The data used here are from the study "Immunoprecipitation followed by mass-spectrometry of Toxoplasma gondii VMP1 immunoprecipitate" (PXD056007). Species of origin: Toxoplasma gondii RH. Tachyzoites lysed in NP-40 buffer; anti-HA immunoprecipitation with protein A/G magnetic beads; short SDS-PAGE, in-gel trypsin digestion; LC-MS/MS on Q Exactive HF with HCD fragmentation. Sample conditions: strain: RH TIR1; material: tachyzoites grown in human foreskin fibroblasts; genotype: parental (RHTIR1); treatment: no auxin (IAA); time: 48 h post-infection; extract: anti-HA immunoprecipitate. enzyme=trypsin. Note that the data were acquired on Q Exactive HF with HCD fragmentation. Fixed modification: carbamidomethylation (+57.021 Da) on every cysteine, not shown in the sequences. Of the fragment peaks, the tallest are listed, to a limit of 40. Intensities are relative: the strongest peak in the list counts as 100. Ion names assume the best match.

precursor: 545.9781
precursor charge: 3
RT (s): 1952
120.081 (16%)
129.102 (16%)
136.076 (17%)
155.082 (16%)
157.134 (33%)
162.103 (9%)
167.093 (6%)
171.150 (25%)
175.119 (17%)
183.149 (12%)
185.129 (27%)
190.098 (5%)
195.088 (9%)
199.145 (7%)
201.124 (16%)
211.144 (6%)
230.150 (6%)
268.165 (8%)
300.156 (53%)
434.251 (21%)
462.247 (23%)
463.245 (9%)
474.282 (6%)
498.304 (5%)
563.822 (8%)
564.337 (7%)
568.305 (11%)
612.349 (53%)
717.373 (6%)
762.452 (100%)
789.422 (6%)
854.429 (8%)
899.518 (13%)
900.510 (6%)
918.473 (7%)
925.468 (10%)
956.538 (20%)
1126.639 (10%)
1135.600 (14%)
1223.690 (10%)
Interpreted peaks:
136.076: imm. Y
155.082: internal PG
157.134: a2
167.093: internal GH-CO
175.119: y1
183.149: internal LP-CO
185.129: b2
195.088: internal GH
211.144: internal LP
268.165: internal LPG
300.156: b3
462.247: internal PGLGH
563.822: y10²⁺
612.349: y11²⁺
762.452: y6
899.518: y7
956.538: y8
1126.639: y10
1223.690: y11
Best hit: LADLPGLGHPTLYIR
Posterior probability: 0.99
Modifications: none | Molecular formula: C76H122N20O20 | Bond coverage: 8 of 14 | Observed mass: 1634.912 Da